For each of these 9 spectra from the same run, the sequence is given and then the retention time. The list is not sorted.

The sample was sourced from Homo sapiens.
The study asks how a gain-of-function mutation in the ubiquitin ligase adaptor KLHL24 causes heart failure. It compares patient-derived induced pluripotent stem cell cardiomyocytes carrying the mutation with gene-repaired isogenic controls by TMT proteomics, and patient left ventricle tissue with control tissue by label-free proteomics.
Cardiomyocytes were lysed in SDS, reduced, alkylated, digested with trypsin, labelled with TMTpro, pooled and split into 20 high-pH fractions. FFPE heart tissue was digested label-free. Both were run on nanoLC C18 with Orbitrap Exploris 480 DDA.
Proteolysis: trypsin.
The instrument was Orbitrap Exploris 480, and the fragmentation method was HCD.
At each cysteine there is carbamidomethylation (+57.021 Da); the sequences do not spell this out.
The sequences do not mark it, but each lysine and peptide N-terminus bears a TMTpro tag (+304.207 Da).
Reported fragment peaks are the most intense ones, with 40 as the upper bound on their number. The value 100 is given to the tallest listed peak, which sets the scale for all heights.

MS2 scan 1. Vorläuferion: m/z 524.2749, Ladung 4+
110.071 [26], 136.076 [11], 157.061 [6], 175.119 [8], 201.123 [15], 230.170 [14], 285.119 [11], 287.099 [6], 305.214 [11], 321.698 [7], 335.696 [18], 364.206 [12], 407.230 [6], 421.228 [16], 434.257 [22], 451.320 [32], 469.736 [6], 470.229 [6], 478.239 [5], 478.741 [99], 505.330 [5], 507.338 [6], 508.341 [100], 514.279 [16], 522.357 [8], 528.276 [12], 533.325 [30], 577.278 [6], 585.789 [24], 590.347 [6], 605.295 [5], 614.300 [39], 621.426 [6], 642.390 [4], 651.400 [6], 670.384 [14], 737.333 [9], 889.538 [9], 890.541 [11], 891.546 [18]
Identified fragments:
y1 +K 451.32
y2 +G 508.34
y3 +L 621.43
b1 +E 434.26
b2 +V 533.33
b3 +H 670.38
b3(2+) 335.70
b4(2+) +G 364.21
b5(2+) +N 421.23
b6(2+) +D 478.74
b7(2+) +V 528.28
b8(2+) +D 585.79
b9(2+) +G 614.30
b11(2+) +MD 737.33
b6-18(2+) 469.74
b6-17(2+) 470.23
b8-17(2+) 577.28
b9-18(2+) 605.30
a2 505.33
a3 642.39
internal GND 287.10
imm H 110.07
tag ion 305.21
Likeliest peptide: EVHGNDVDGMDLGK
Confidence: near certain
Retention time: 78.0 min

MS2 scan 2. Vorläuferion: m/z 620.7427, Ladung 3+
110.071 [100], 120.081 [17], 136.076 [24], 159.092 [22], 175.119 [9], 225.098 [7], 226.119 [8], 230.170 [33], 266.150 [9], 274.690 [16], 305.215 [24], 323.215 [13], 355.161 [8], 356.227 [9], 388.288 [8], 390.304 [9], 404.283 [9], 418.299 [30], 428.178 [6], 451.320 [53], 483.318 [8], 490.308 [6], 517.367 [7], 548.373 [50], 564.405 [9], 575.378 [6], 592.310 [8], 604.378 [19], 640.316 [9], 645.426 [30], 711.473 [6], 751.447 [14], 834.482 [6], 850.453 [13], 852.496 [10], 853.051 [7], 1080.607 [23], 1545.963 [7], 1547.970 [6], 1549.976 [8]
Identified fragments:
y1 +K 451.32
y2 +L 564.41
y3 +F 711.47
b1 +L 418.30
b3(2+) +KD 483.32
b5(2+) +LA 575.38
a1 390.30
imm F 120.08
tag ion 305.22
Likeliest peptide: LKDLAFLK
Confidence: near certain
Probable co-eluting peptide: LWFTLDHPPK (3+), giving y2 548.37, b2 604.38, y3 645.43, b3 751.45, b4 852.50, b6 1080.61
Retention time: 112.0 min

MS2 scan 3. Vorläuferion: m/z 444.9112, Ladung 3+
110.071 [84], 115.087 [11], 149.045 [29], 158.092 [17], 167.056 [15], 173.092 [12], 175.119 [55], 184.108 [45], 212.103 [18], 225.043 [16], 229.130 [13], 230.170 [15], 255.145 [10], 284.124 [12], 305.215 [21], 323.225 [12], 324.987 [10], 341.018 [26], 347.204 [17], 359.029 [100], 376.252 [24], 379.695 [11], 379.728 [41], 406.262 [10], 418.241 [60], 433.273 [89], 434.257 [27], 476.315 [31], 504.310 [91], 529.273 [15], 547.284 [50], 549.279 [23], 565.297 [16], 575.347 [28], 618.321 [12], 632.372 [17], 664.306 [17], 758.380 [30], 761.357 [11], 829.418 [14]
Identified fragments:
y1 +R 175.12
y8 758.38
y8(2+) 379.70
y9 +A 829.42
b1 +A 376.25
b2 +G 433.27
b3 +A 504.31
b4 +A 575.35
b5 +G 632.37
y1-17 158.09
y2-17 229.13
a3 476.32
tag ion 305.22
Likeliest peptide: AGAAGAASPEAR
Confidence: near certain
Retention time: 47.0 min

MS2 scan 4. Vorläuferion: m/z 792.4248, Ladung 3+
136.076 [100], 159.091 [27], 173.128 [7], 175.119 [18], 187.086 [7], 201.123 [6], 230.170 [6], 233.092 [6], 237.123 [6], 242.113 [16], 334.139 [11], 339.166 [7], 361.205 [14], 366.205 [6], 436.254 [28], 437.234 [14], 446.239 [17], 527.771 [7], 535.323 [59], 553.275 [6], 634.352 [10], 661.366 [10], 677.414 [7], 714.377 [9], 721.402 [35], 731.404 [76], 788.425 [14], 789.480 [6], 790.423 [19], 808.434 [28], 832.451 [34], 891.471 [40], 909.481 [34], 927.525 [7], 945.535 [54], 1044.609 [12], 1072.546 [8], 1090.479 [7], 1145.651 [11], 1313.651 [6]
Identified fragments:
y1 +R 175.12
y6 634.35
y7 +P 731.40
y7(2+) 366.21
y8 +T 832.45
y9 +L 945.54
y10 +V 1044.61
y11 +T 1145.65
b1 +M 436.25
b2 +V 535.32
b3 +W 721.40
b4 +S 808.43
b5 +T 909.48
b6 +Y 1072.55
y7-17 714.38
y9-18 927.53
b4-18 790.42
b5-18 891.47
b9-18 1313.65
internal TV-28 173.13
internal TV 201.12
imm Y 136.08
imm W 159.09
Likeliest peptide: MVWSTYSATVLTPGTTVTR
Confidence: near certain
Retention time: 114.3 min

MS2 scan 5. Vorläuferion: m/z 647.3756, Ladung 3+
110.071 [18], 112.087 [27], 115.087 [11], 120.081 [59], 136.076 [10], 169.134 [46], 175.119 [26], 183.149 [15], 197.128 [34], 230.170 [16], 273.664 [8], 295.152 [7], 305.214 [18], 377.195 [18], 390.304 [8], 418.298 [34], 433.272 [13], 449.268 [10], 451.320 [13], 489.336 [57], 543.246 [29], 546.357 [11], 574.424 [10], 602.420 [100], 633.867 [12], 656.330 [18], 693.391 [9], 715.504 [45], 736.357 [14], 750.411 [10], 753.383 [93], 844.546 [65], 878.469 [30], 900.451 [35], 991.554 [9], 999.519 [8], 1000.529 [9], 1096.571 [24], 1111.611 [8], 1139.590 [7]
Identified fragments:
y1 +R 175.12
y4 +ACH 543.25
y5 +I 656.33
y6 +P 753.38
y6(2+) 377.20
y7 +F 900.45
y8 +V 999.52
y9 +P 1096.57
b1 +L 418.30
b2 +A 489.34
b3 +L 602.42
b4 +L 715.50
b5 +E 844.55
y2-17 295.15
y6-17 736.36
a1 390.30
a3 574.42
internal PV-28 169.13
internal PV 197.13
imm H 110.07
imm R-17 112.09
imm F 120.08
tag ion 305.21
y8+i 1000.53
Likeliest peptide: LALLEPVFPIACHR
Confidence: near certain
Retention time: 126.0 min

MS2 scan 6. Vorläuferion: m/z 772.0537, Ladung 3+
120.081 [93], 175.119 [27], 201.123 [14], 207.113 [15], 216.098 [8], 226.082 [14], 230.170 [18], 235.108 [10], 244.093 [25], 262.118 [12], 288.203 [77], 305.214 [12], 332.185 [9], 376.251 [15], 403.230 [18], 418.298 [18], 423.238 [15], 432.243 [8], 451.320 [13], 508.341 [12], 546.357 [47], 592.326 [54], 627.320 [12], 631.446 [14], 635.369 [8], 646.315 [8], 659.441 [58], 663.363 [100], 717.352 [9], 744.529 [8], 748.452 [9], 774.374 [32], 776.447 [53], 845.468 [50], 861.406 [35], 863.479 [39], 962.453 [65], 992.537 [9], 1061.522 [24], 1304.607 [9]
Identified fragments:
y1 +R 175.12
y2 +L 288.20
y3 +D 403.23
y5 +QD 646.32
y6 +A 717.35
y7 +G 774.37
y8 +S 861.41
y9 +T 962.45
y10 +V 1061.52
y12 +NE 1304.61
b1 +A 376.25
b3 +SE 592.33
b4 +A 663.36
b5 +L 776.45
b6 +S 863.48
b6-18 845.47
b7-18 992.54
a4 635.37
a5 748.45
internal LS 201.12
internal SF-28 207.11
internal SGA 216.10
internal NE-18 226.08
internal SF 235.11
internal NE 244.09
internal FN 262.12
imm F 120.08
tag ion 305.21
Likeliest peptide: ASEALSFNEVTSGAQDDLR
Confidence: near certain
Retention time: 97.2 min

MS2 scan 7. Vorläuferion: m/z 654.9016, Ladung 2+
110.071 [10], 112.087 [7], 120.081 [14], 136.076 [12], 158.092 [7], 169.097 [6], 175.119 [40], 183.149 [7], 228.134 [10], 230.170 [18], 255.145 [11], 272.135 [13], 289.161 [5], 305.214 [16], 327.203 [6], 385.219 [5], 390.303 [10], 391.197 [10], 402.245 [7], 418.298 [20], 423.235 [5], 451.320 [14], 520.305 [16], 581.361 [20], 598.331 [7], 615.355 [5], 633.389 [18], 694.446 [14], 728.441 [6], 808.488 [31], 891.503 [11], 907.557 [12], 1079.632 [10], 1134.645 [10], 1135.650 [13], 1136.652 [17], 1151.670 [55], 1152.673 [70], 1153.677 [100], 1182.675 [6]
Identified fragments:
y1 +R 175.12
y2 +N 289.16
y3 +L 402.25
y5 +NV 615.36
y6 +L 728.44
y7 +Y 891.50
b1 +L 418.30
b2 +Y 581.36
b3 +L 694.45
b4 +N 808.49
b5 +V 907.56
y1-17 158.09
y2-17 272.14
y3-17 385.22
y5-17 598.33
a1 390.30
internal LNV 327.20
internal YLN 391.20
imm R-17 112.09
imm Y 136.08
tag ion 305.21
Likeliest peptide: LYLNVLNR
Confidence: near certain
Retention time: 103.9 min

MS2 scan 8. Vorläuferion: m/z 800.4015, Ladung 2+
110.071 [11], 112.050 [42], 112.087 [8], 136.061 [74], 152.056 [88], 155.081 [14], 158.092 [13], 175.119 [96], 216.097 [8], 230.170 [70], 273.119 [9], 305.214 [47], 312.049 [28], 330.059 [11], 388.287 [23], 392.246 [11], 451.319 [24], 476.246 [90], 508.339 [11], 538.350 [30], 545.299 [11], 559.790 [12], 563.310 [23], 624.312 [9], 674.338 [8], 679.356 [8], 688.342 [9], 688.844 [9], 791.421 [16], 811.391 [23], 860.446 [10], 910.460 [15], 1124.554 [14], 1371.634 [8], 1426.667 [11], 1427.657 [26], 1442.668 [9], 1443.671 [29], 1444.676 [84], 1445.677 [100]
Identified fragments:
y1 +R 175.12
y4 +VSD 476.25
y8 860.45
b1 +S 392.25
b5 811.39
b6 +V 910.46
b8 +VD 1124.55
y1-17 158.09
y2-17 273.12
imm R-17 112.09
tag ion 305.21
Likeliest peptide: SSCTAVVDVSDR
Confidence: near certain
Retention time: 65.1 min

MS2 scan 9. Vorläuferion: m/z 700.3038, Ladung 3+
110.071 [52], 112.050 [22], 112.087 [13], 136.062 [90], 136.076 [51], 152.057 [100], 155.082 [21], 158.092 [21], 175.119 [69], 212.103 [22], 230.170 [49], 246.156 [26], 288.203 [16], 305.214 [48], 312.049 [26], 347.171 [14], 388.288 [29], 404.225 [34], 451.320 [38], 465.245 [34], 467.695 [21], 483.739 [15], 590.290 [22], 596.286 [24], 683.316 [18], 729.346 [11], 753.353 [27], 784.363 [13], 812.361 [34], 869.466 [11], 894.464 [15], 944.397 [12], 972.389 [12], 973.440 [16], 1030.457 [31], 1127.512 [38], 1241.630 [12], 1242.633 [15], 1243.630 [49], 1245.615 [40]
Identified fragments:
y1 +R 175.12
y4 +ATG 404.23
y6 +AD 590.29
y7 +Y 753.35
y9 +GY 973.44
y10 +G 1030.46
y11 +P 1127.51
b1 +C 465.25
b2 +M 596.29
b3 +S 683.32
b4 +E 812.36
b5 +C 972.39
y1-17 158.09
a4 784.36
a5 944.40
internal PGG 212.10
imm R-17 112.09
imm Y 136.08
tag ion 305.21
Likeliest peptide: CMSECPGGYYADATGR
Confidence: near certain
Retention time: 73.9 min